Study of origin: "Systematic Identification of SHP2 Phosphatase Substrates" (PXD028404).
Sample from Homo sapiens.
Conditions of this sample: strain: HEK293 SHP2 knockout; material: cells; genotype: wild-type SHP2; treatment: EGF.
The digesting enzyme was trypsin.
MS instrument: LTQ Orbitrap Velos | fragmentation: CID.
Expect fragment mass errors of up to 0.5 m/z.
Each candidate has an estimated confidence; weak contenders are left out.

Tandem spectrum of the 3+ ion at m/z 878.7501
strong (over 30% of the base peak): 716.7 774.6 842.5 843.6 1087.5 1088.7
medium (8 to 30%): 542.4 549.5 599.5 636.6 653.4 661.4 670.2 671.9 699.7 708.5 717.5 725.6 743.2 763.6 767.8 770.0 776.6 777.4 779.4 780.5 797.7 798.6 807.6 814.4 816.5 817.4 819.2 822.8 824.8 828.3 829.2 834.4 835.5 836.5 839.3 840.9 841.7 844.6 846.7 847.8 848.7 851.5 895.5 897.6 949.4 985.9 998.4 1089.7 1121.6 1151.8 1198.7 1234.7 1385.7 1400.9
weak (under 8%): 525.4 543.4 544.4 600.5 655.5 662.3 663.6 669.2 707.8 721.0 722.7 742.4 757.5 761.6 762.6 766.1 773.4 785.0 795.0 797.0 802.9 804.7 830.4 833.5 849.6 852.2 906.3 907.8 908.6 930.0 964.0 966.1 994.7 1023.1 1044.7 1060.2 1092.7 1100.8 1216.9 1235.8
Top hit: RQS[+79.9663]STPSAPELGQQPDVNISEWK
Posterior probability: 0.30
Alternatives: RQSS[+79.9663]TPSAPELGQQPDVNISEWK (0.30); RQSST[+79.9663]PSAPELGQQPDVNISEWK (0.25); RQSSTPS[+79.9663]APELGQQPDVNISEWK (0.15)
Taxon: Homo sapiens; Precursor neutral mass: 2633.228 Da
Peaks accounted for for the first candidate: 1087.5 is y9; 1088.7 is y9 13C; 774.6 is b14(2+); 895.5 is b8; 998.4 is y18(2+); 776.6 is y6; 725.6 is b14-H3PO4(2+); 1234.7 is b11; 542.4 is b5-H3PO4; 1400.9 is y12; 1151.8 is b21(2+); 1198.7 is y10-NH3; 549.5 is y4; 1121.6 is b10; 757.5 is y13(2+); 906.3 is y16(2+); 994.7 is b19-H3PO4(2+); 1235.8 is b11 13C